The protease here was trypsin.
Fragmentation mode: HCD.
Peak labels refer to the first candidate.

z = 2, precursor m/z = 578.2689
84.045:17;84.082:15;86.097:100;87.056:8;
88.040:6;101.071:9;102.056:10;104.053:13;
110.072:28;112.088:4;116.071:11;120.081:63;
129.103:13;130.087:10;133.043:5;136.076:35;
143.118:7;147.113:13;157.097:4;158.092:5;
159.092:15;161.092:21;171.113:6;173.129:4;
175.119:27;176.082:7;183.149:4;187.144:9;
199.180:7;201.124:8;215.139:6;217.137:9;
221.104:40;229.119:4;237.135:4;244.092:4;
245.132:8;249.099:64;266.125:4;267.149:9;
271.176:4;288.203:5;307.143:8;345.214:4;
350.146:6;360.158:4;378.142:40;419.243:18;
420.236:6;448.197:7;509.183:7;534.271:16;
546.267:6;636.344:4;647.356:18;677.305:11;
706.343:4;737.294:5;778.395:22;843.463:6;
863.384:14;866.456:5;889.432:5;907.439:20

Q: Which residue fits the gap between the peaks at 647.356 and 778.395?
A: They sit 131.039 apart, and that matches methionine (M) (residue mass 131.040).

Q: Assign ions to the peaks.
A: 175.119 -> y1, 288.203 -> y2, 419.243 -> y3, 534.271 -> y4, 647.356 -> y5, 778.395 -> y6, 907.439 -> y7, 249.099 -> b2, 378.142 -> b3, 509.183 -> b4, 737.294 -> b6, 158.092 -> y1-NH3, 271.176 -> y2-NH3, 889.432 -> y7-H2O, 84.045 -> a1, 221.104 -> a2, 350.146 -> a3, 201.124 -> internal LD-CO, 217.137 -> internal ML-CO, 229.119 -> internal LD, 245.132 -> internal ML, 360.158 -> internal MLD, 86.097 -> L/I immonium, 88.040 -> D immonium, 101.071 -> Q immonium, 102.056 -> E immonium, 104.053 -> M immonium, 110.072 -> H immonium, 112.088 -> R-NH3 immonium

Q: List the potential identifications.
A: [-17.0265]-QHEMLDMLR
Certainty: 99%

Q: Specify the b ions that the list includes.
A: b2, b3, b4 and b6.